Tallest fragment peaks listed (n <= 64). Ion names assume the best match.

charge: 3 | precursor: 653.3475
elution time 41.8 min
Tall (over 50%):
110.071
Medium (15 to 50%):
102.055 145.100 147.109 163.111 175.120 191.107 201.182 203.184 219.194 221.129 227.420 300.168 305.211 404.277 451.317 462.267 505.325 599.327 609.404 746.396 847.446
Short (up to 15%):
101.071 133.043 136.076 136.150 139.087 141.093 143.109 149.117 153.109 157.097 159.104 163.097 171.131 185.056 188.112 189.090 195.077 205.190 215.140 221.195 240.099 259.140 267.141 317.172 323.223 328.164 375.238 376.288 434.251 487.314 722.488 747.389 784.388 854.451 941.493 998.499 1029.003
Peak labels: 110.071 (H immonium); 404.277 (b1+); 175.120 (y1+); 462.267 (y4+); 305.211 (whole tag); 599.327 (y5+); 847.446 (y7+); 505.325 (b2+); 746.396 (y6+); 300.168 (y5++); 487.314 (b2-H2O+); 998.499 (b7+); 854.451 (b5+); 941.493 (b6+); 259.140 (y2-NH3+); 375.238 (y3+); 376.288 (a1+); 215.140 (internal IT)
Peptide matches:
1. (itraq8)-VTFSDSGITFHSVTR [0.99]
Formula: C80[13C]7H136N23[15N]O27; Monoisotopic mass: 1957.0212 Da; Mass error: -0.3 ppm; Cleavages seen: 11 of 14; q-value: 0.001; Neutral mass: 1957.021 Da; Residues the ladder does not order: F3-D5, V13-T14

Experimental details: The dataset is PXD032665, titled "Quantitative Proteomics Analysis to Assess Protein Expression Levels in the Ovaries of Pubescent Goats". Source organism: Capra hircus. Experimental condition: strain: Anhui white goat; material: ovary; itraq mix: prepubertal and pubertal ovaries. Protease used: trypsin. Instrument used: Q Exactive HF.